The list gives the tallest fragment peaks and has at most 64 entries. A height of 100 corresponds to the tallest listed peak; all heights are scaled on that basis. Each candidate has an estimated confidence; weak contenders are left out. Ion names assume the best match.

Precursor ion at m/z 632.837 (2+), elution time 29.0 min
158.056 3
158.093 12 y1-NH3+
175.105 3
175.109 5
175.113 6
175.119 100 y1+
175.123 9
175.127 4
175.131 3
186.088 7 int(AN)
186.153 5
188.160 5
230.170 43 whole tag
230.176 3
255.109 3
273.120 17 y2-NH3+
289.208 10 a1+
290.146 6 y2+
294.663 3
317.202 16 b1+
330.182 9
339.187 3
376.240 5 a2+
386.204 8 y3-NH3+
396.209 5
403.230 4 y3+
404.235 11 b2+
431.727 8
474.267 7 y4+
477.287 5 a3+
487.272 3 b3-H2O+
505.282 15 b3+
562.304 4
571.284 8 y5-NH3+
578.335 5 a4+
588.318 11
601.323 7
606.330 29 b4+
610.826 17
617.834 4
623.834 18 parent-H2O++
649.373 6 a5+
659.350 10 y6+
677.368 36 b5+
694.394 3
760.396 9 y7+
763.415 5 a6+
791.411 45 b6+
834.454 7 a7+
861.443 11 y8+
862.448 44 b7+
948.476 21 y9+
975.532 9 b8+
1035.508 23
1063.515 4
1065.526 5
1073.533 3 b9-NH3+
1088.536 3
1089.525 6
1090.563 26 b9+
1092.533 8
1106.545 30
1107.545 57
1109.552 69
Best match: [TMT6plex]-SSTTANALDR
Conf.: 99%
Mods: a TMT 6/10/11-plex tag on the N-terminus
Formula: C48[13C]4H90N15[15N]O20
Backbone bonds with an ion: 9 of 9
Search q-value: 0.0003
Protein match: dual-specificity kinase (Doa, Q86B72)
Organism: Drosophila melanogaster
Measured neutral mass: 1263.659 Da

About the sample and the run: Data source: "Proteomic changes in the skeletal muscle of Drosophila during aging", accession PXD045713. The sample under study is from Drosophila melanogaster. Sample conditions: run type: fraction series; strain: w1118; material: thorax (skeletal muscle), male; mixed conditions: age 1 week and 8 weeks; fraction: 3. The proteins were cleaved with trypsin. Instrument: Orbitrap Fusion; fragmentation: HCD.